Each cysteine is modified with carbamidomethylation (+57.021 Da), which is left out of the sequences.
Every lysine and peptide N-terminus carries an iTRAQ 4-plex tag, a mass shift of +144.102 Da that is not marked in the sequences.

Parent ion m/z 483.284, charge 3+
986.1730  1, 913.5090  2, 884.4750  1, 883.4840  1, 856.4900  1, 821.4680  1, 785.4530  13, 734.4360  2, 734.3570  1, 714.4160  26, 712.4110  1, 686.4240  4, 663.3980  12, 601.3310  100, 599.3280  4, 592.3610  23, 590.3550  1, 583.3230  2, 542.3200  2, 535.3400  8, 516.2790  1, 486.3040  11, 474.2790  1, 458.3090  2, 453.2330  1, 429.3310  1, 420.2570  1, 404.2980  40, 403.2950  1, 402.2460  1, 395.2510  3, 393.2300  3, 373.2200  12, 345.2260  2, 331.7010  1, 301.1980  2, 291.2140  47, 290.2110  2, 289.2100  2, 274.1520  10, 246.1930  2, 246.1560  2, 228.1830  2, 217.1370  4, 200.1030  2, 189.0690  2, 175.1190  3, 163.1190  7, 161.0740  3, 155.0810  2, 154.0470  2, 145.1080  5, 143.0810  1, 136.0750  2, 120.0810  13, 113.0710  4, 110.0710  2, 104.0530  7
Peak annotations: y1 = 291.2140; y2 = 404.2980; y3 = 535.3400; y4 = 592.3610; y5 = 663.3980; y6 = 734.4360; b1 = 274.1520; b2 = 373.2200; b3 = 486.3040; b4 = 601.3310; b5 = 714.4160; b6 = 785.4530; b7 = 856.4900; b8 = 913.5090; b4-H2O = 583.3230; a1 = 246.1560; a2 = 345.2260; a3 = 458.3090; a5 = 686.4240; internal-AA = 143.0810; internal-GM-CO = 161.0740; internal-GM = 189.0690; internal-AAG = 200.1030; imm M = 104.0530; cleaved tag = 145.1080
Leading candidate: EVLDIAAGMIK [confident]
Formula: C59[13C]6H114N14[15N]2O18S
Monoisotopic mass: 1446.8360 Da
Share of listed intensity explained: 81%
Cleavages seen: 10 of 10
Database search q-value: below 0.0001
Precursor neutral mass: 1446.830 Da

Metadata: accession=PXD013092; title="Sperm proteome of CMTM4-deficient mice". The specimen is from Mus musculus. Sample details: material: sperm; itraq mix: Cmtm4 knockout and wild type. Peptides were generated by digestion with trypsin. The mass spectrometer was Q Exactive.